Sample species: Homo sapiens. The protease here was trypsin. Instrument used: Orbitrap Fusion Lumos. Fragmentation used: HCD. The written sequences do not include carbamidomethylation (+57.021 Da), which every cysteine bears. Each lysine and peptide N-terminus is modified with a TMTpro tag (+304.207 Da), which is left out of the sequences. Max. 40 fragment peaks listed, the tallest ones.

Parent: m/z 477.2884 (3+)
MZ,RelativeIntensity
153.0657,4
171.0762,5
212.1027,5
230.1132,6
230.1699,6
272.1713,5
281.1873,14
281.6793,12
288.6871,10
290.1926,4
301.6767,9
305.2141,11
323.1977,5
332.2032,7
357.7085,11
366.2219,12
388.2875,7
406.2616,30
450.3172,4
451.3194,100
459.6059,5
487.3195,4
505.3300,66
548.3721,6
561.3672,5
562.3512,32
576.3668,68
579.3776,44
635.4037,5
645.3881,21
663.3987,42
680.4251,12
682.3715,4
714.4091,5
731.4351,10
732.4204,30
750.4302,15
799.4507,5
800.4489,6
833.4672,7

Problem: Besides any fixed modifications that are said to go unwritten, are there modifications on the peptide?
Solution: No modifications to list.

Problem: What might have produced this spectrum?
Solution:
1) TVASSTQK [confident]

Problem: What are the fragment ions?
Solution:
internal TQ-H2O	212.1027
internal TQ	230.1132
y2-NH3++	281.6793
y2++	290.1926
tag ion	305.2141
y3-NH3++	332.2032
b1	406.2616
y1	451.3194
b2-H2O	487.3195
b2	505.3300
a3	548.3721
y2-H2O	561.3672
y2-NH3	562.3512
b3	576.3668
y2	579.3776
a4	635.4037
b4-H2O	645.3881
b4	663.3987
y3	680.4251
b5-H2O	732.4204
b5	750.4302
b6-H2O	833.4672